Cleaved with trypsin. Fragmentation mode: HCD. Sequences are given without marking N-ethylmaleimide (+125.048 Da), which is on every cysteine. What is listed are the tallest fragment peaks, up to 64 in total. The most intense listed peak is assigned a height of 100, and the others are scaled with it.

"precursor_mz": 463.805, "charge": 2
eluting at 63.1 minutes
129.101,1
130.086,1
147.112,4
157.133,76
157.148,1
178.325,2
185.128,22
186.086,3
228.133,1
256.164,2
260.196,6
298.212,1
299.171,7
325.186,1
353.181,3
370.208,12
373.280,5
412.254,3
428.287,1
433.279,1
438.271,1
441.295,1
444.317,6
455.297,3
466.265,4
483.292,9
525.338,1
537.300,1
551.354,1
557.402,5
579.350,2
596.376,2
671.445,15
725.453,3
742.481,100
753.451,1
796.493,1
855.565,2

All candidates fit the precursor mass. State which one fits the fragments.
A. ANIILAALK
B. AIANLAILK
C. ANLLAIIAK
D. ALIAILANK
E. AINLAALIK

It is B, AIANLAILK.

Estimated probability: 0.99
Peaks accounted for: 147.112: y1, 260.196: y2, 373.280: y3, 444.317: y4, 557.402: y5, 671.445: y6, 742.481: y7, 855.565: y8, 428.287: y8++, 185.128: b2, 256.164: b3, 370.208: b4, 483.292: b5, 129.101: y1-H2O, 130.086: y1-NH3, 725.453: y7-NH3, 353.181: b4-NH3, 466.265: b5-NH3, 537.300: b6-NH3, 157.133: a2, 455.297: a5, 186.086: internal AN, 228.133: internal NL, 298.212: internal LAI, 299.171: internal IAN, 412.254: internal IANL